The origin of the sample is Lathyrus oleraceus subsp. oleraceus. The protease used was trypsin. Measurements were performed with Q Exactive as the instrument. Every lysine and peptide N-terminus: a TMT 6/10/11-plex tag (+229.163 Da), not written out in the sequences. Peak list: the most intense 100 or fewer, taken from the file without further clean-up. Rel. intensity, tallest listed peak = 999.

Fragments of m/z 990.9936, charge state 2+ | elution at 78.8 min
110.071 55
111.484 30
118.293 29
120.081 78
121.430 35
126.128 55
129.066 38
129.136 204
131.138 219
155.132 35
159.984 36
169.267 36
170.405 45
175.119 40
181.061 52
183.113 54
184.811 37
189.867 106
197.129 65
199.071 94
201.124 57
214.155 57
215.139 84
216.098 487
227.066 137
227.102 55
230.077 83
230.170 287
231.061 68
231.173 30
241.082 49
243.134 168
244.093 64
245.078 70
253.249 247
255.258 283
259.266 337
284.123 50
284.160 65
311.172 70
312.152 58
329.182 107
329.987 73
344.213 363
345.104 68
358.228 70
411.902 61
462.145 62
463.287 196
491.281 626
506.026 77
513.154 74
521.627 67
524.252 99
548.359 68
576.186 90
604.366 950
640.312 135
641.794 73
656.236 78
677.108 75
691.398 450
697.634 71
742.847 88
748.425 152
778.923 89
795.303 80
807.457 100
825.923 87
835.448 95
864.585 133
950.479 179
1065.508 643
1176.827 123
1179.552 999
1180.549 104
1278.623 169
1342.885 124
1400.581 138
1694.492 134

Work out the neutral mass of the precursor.
1979.973 Da; that is (m/z − 1.00728) times 2.

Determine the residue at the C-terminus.
N, asparagine.

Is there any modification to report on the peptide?
The answer is no.

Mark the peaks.
b1: 344.213
b2: 491.281
b3: 604.366
b4: 691.398
b5: 748.425
b6: 835.448
b7: 950.479
b8: 1065.508
b9: 1179.552
b10: 1278.623
y2-H2O: 244.093
y2-NH3: 245.078
a2: 463.287
a6: 807.457
int(LS-H2O): 183.113
int(LS): 201.124
int(IE-CO): 215.139
int(SQ): 216.098
int(DN): 230.077
int(DD): 231.061
int(IE): 243.134
int(ISQ-H2O): 311.172
int(ISQ): 329.182
int(DDN): 345.104
imm F: 120.081
cleaved tag: 230.170
reporter: 126.128
reporter: 129.136
reporter: 131.138
cleaved tag M+1: 231.173
b9 M+1: 1180.549

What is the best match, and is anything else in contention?
NFLSGSDDNVISQIEN
Probability correct: 0.99